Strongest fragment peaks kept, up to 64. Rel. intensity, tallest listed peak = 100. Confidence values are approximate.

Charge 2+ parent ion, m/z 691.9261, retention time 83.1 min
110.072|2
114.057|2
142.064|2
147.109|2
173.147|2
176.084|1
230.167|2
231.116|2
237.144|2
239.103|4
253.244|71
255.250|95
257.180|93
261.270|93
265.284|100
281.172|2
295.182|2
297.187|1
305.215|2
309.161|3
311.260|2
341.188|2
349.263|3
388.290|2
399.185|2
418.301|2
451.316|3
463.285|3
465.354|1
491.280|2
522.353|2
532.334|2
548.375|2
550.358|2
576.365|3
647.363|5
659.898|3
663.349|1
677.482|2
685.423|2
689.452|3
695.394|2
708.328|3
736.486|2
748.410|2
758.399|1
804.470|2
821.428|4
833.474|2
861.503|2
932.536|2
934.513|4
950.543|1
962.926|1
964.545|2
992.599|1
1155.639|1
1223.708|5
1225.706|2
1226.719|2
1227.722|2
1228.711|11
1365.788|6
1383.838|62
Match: (tmtpro)-INDTIAK(tmtpro)
How sure: 0.90
Other possibilities: n/a
PTMs: a TMTpro tag on the N-terminus and a TMTpro tag on K7; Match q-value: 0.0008; Measured neutral mass: 1381.838 Da; Order not shown by the fragments: none
Fragment ions:
ion	m/z
b1	418.30
y1	451.32
y2	522.35
b2	532.33
b3	647.36
y4	736.49
b4	748.41
b5	861.50
b6	932.54

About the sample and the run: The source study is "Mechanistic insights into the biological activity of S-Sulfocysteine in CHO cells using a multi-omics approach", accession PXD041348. The sample comes from Cricetulus griseus. Sample details: run type: fraction series; strain: CHO-K1 GS; material: cells; extract: tryptic peptides, high pH reversed-phase fraction; fraction: fraction 3. Digested with trypsin. Mass spectrometer: timsTOF Pro.